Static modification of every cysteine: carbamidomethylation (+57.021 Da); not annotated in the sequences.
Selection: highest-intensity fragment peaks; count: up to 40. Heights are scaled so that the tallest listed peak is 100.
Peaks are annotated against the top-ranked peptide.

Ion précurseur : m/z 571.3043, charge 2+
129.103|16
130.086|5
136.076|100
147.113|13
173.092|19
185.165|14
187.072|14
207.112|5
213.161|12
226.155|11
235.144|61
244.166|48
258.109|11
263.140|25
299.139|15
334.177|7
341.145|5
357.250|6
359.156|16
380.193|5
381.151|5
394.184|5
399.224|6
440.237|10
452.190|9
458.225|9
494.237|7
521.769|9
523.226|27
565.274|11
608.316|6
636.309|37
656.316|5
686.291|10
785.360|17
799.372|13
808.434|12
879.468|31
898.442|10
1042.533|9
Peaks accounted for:
m/z 147.113: y1 +K
m/z 244.166: y2 +P
m/z 357.250: y3 +I
m/z 808.434: y7
m/z 879.468: y8 +A
m/z 440.237: y8++
m/z 1042.533: y9 +Y
m/z 521.769: y9++
m/z 263.140: b2 +VY
m/z 334.177: b3 +A
m/z 656.316: b6 +ANH
m/z 785.360: b7 +E
m/z 898.442: b8 +I
m/z 129.103: y1-H2O
m/z 130.086: y1-NH3
m/z 226.155: y2-H2O
m/z 235.144: a2
m/z 380.193: internal-HEI
m/z 381.151: internal-NHE
m/z 394.184: internal-AANH
m/z 452.190: internal-ANHE
m/z 494.237: internal-NHEI
m/z 136.076: imm Y
Best match: VYAANHEIPK
Est. probability: 99%
Calculated monoisotopic mass: 1140.5928 Da
Mass error: +1.1 ppm
Explained intensity: 65%
Bonds covered: 7 of 9
Organism: Clostridioides difficile

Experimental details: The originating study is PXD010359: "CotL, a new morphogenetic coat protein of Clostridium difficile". Sample origin: Clostridioides difficile 630. Sample conditions: strain: 630; material: spores; extract: total spore proteins, urea 8 M. Cleavage enzyme: trypsin. Spectra were recorded on Q Exactive HF using HCD fragmentation.